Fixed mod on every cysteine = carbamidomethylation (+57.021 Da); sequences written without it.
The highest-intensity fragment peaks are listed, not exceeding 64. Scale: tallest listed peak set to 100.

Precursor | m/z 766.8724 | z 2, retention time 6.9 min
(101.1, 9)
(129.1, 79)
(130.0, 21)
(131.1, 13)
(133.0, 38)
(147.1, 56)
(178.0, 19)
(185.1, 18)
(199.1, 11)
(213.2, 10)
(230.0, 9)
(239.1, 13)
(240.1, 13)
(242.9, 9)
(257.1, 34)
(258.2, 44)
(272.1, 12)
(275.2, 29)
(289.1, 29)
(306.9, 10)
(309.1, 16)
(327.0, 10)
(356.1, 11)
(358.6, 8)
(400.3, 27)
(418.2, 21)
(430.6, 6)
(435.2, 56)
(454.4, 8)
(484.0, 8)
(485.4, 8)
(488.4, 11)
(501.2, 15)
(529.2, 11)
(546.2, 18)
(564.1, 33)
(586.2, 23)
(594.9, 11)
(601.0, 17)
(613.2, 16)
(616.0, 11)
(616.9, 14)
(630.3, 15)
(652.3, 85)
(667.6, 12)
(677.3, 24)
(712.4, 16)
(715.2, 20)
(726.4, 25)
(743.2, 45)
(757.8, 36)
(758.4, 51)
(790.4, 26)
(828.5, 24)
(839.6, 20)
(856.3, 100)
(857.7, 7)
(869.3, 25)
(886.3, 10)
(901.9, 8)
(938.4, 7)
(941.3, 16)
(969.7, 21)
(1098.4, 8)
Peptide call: NDDREILLECQK
Probability correct: 0.99
Alternative assignments: none found
Modifications: only the fixed ones; Theoretical neutral mass: 1531.7301 Da; Precursor error: +0.1 ppm; Intensity explained: 55%; Bonds covered: 10 of 11; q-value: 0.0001
Fragment ions:
(101.1, 9) = none
(129.1, 79) = y1-H2O
(130.0, 21) = none
(131.1, 13) = none
(133.0, 38) = none
(147.1, 56) = y1
(178.0, 19) = none
(185.1, 18) = none
(199.1, 11) = none
(213.2, 10) = b2-NH3
(230.0, 9) = b2
(239.1, 13) = none
(240.1, 13) = none
(242.9, 9) = none
(257.1, 34) = y2-H2O
(258.2, 44) = y2-NH3
(272.1, 12) = none
(275.2, 29) = y2
(289.1, 29) = none
(306.9, 10) = none
(309.1, 16) = none
(327.0, 10) = b3-H2O
(356.1, 11) = none
(358.6, 8) = none
(400.3, 27) = none
(418.2, 21) = y3-NH3
(430.6, 6) = none
(435.2, 56) = y3
(454.4, 8) = none
(484.0, 8) = b4-NH3
(485.4, 8) = none
(488.4, 11) = none
(501.2, 15) = b4
(529.2, 11) = none
(546.2, 18) = y4-H2O
(564.1, 33) = y4
(586.2, 23) = none
(594.9, 11) = y9++
(601.0, 17) = none
(613.2, 16) = b5-NH3
(616.0, 11) = none
(616.9, 14) = none
(630.3, 15) = b5
(652.3, 85) = y10++
(667.6, 12) = none
(677.3, 24) = y5
(712.4, 16) = none
(715.2, 20) = none
(726.4, 25) = none
(743.2, 45) = b6
(757.8, 36) = p-H2O++
(758.4, 51) = none
(790.4, 26) = y6
(828.5, 24) = none
(839.6, 20) = none
(856.3, 100) = b7
(857.7, 7) = none
(869.3, 25) = none
(886.3, 10) = none
(901.9, 8) = none
(938.4, 7) = none
(941.3, 16) = none
(969.7, 21) = none
(1098.4, 8) = b9

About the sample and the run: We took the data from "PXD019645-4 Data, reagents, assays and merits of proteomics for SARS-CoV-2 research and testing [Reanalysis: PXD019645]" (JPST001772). The proteins underwent trypsin digestion. The experiment used Orbitrap Fusion Lumos as its mass spectrometer. The fragment scans are low resolution (about ±0.5 m/z).